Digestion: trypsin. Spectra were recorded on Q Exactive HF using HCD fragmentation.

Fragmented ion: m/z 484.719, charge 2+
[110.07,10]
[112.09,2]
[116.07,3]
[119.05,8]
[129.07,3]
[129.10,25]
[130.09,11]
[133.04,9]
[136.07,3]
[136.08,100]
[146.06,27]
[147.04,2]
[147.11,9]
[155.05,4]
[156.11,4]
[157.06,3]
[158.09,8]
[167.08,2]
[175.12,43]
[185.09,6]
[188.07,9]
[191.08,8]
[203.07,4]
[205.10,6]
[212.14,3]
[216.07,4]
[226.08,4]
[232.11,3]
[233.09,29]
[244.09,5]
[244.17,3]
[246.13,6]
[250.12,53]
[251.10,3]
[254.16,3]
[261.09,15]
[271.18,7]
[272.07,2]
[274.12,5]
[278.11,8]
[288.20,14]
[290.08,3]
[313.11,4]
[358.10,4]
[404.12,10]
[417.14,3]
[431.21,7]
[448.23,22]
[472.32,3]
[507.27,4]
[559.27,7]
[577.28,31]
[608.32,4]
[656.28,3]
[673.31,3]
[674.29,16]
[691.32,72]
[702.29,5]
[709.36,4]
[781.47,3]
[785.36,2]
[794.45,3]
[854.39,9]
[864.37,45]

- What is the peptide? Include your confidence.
  NYNEC[Carbamidomethyl]IR
Conf.: 0.99

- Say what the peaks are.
  m/z 112.09: immonium R-NH3
m/z 133.04: immonium C(cam)
m/z 136.08: immonium Y
m/z 158.09: y(1)-NH3
m/z 175.12: y(1)
m/z 226.08: internal NE-H2O
m/z 244.09: internal NE
m/z 246.13: internal C[Carbamidomethyl]I-CO
m/z 250.12: a(2)
m/z 261.09: b(2)-NH3
m/z 271.18: y(2)-NH3
m/z 272.07: internal EC[Carbamidomethyl]-H2O
m/z 274.12: internal C[Carbamidomethyl]I
m/z 278.11: b(2)
m/z 288.20: y(2)
m/z 290.08: internal EC[Carbamidomethyl]
m/z 404.12: internal NEC[Carbamidomethyl]
m/z 431.21: y(3)-NH3
m/z 448.23: y(3)
m/z 559.27: y(4)-H2O
m/z 577.28: y(4)
m/z 673.31: y(5)-H2O
m/z 674.29: y(5)-NH3
m/z 691.32: y(5)
m/z 854.39: y(6)

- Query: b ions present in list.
  b2.